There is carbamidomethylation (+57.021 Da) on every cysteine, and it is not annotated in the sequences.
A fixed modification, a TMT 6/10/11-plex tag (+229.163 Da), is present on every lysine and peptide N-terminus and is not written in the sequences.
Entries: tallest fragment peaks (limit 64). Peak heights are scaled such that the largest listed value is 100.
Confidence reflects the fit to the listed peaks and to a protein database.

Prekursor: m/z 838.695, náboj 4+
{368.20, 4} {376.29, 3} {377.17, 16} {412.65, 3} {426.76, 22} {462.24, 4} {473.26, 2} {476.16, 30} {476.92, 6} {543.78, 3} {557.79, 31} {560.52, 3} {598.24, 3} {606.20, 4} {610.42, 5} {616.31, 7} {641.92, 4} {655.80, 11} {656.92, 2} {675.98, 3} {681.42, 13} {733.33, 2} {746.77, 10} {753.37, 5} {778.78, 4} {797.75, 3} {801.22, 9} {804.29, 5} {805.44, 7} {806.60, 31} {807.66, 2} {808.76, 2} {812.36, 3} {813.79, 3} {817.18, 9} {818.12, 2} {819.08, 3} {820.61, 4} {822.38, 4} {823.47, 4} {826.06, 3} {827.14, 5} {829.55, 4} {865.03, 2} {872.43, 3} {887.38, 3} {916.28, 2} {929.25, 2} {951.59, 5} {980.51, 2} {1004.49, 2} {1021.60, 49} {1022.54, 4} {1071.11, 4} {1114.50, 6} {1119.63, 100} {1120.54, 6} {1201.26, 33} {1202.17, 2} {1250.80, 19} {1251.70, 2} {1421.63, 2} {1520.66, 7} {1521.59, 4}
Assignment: NNASHVVYPVPGNLEEEEWVRPVMK [good]
Modifications: only the fixed ones
Elemental formula: C145[13C]8H237N37[15N]2O43S
Intensity explained: 67%
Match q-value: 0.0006
Source protein: SWI/SNF complex subunit SMARCC2 (SMARCC2, Q8TAQ2)
Taxon: Homo sapiens
Precursor neutral mass: 3350.751 Da
Order taken from the database: N1-S4, P11-N13, L14-M24
Interpreted peaks:
- 376.29: y1
- 887.38: y12++
- 1021.60: y15++
- 681.42: y15+++
- 1071.11: y16++
- 1119.63: y17++
- 746.77: y17+++
- 1201.26: y18++
- 801.22: y18+++
- 1250.80: y19++
- 616.31: b4
- 753.37: b5
- 377.17: b5++
- 426.76: b6++
- 951.59: b7
- 476.16: b7++
- 1114.50: b8
- 557.79: b8++
- 655.80: b10++
- 598.24: b4-H2O

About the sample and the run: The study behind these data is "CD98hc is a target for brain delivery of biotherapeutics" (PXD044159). Sample origin: Homo sapiens. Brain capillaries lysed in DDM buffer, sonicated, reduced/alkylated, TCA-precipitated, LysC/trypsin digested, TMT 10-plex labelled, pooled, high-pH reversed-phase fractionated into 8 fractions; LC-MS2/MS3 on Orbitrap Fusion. Protein digestion was performed with trypsin. The instrument in this experiment was Orbitrap Fusion; ions were fragmented by CID. Fragment tolerance: 0.5 m/z.